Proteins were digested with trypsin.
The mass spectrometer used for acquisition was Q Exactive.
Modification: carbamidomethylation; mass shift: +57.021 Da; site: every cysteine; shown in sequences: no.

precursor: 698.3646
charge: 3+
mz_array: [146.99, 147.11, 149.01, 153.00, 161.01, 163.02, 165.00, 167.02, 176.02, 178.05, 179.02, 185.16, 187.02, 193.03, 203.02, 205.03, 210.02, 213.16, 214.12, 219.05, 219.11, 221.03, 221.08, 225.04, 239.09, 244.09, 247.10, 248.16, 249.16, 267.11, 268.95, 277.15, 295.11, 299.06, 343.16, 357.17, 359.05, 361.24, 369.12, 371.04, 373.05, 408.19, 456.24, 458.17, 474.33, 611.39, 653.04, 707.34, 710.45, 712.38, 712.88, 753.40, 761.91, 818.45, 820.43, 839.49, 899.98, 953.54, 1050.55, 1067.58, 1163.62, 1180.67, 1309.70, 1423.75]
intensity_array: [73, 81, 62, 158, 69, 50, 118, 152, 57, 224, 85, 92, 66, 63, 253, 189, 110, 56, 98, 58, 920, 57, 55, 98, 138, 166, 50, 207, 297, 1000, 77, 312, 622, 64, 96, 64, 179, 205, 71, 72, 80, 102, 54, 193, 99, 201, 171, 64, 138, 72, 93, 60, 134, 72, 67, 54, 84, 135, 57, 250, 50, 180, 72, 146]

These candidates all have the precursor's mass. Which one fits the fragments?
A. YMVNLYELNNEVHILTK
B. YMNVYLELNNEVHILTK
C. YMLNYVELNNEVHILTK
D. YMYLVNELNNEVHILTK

Option D. How many b and y ions does each candidate match? 13 for A, 13 for B, 14 for C and 18 for D.

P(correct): 99%
Annotated peaks: y(1) at 147.11, int(LV-CO) at 185.16, int(LV) at 213.16, int(VN) at 214.12, int(NE) at 244.09, y(2) at 248.16, int(YL-CO) at 249.16, a(2) at 267.11, int(YL) at 277.15, b(2) at 295.11, int(VNE) at 343.16, int(NEL) at 357.17, y(3) at 361.24, int(MYL) at 408.19, int(LVNE) at 456.24, b(3) at 458.17, y(4) at 474.33, y(5) at 611.39, y(6) at 710.45, y(12)²⁺ at 712.38, y(12)²⁺ 13C at 712.88, y(13)-NH3²⁺ at 753.40, y(13)²⁺ at 761.91, y(14)²⁺ at 818.45, y(7) at 839.49, y(15)²⁺ at 899.98, y(8) at 953.54, y(9)-NH3 at 1050.55, y(9) at 1067.58, y(10) at 1180.67, y(11) at 1309.70, y(12) at 1423.75